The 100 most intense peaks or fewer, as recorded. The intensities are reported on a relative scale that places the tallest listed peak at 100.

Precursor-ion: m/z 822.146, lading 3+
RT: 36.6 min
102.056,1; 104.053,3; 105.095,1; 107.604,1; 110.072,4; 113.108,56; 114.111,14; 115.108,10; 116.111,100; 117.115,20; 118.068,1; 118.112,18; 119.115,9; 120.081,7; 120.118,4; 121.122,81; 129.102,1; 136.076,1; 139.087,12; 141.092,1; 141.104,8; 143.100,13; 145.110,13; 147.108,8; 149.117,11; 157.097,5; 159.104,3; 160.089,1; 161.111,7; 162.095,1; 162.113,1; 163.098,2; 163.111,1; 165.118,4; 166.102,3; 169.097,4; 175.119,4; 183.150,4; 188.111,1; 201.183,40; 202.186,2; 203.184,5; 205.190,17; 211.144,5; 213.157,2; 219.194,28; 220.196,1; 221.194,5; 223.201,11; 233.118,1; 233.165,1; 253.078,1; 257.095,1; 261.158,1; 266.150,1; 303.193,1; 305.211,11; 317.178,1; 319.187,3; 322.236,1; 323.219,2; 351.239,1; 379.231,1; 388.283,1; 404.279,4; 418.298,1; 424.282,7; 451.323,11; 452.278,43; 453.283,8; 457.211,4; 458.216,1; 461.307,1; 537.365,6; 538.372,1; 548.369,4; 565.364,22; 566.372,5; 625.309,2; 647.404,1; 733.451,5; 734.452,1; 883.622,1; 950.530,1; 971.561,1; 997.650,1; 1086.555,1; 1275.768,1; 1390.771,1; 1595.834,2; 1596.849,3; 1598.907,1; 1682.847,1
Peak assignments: y1 (451.323) | y2 (883.622) | y3 (997.650) | y5 (1275.768) | y6 (1390.771) | y11^2+ (950.530) | b1 (452.278) | b2 (565.364) | b4 (733.451) | a1 (424.282) | a2 (537.365) | internal PAP (266.150) | internal IPAP (379.231) | internal PLMD (457.211) | imm. M (104.053) | intact tag (305.211) | reporter (113.108) | reporter (114.111) | reporter (115.108) | reporter (116.111) | reporter (117.115) | reporter (118.112) | reporter (119.115) | reporter (120.118) | reporter (121.122) | b1 iso1 (453.283) | internal PLMD iso1 (458.216) | a2 iso1 (538.372) | b2 iso1 (566.372) | b4 iso1 (734.452)
Possible sequences: {"[+304.2054]-FIPAPLMDMFNK[+304.2054]K[+304.2054]": 0.99}
PTMs: an iTRAQ 8-plex tag on the N-terminus, an iTRAQ 8-plex tag on K12 and an iTRAQ 8-plex tag on K13
Backbone bonds with an ion: 8 of 12
Protein match: Complexin-1 (CPLX1, A0A3Q1ENJ0)
Organism: Acanthochromis polyacanthus
Measured neutral mass: 2463.416 Da
Residues the ladder does not order: P3-A4, P5-M7, M9-F10

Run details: The sample is from Acanthochromis polyacanthus. The proteins were cleaved with trypsin. MS/MS acquired on Q Exactive HF.